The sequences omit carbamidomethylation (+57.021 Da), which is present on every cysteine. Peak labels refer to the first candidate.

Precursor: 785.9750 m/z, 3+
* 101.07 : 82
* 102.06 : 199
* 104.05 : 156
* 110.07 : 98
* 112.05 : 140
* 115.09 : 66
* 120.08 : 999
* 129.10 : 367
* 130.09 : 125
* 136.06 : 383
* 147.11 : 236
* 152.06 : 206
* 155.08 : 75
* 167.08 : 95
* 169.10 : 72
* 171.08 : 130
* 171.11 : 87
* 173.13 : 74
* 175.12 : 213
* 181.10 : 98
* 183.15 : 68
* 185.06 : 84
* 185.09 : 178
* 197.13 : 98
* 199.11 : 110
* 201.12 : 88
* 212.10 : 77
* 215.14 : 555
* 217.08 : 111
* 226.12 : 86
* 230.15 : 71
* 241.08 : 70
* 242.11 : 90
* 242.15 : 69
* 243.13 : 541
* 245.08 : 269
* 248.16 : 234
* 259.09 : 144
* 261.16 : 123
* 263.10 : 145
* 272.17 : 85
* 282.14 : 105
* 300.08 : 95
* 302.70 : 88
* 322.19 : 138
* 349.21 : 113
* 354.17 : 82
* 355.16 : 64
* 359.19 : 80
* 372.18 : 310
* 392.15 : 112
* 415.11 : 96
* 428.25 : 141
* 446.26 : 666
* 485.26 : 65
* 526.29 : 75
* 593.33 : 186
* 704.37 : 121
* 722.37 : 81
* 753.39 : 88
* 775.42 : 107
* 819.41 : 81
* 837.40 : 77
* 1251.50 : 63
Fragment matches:
y1 +K	147.11
y2 +T	248.16
y3 +T	349.21
y4 +P	446.26
y5 +F	593.33
y6 +E	722.37
y7 +D	837.40
b2 +LE	243.13
b3 +E	372.18
b4 +L	485.26
y1-18	129.10
y1-17	130.09
y2-18	230.15
y4-18	428.25
y11-98	1251.50
b3-18	354.17
a2	215.14
internal-PT-28	171.11
internal-PT-18	181.10
internal-PT	199.11
internal-EE-18	241.08
internal-DE	245.08
internal-EE	259.09
internal-LF	261.16
internal-FD	263.10
internal-FDE	392.15
immonium E	102.06
immonium M	104.05
immonium F	120.08
Assignment: LEELFDEMDS[Phospho]DDDEFPTTK, secure, 99%
Modifications: phosphorylation on S10 | Formula: C97H143N20O44PS | Theoretical neutral mass: 2354.9025 Da | Mass error: +0.3 ppm | Source protein: DNA primase (NCU02232, Q7S4G2) | Residues: 104-122 | Neutral mass: 2354.903 Da

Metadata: The sample was obtained from Neurospora crassa. Enzyme: trypsin. Data acquired on Q Exactive.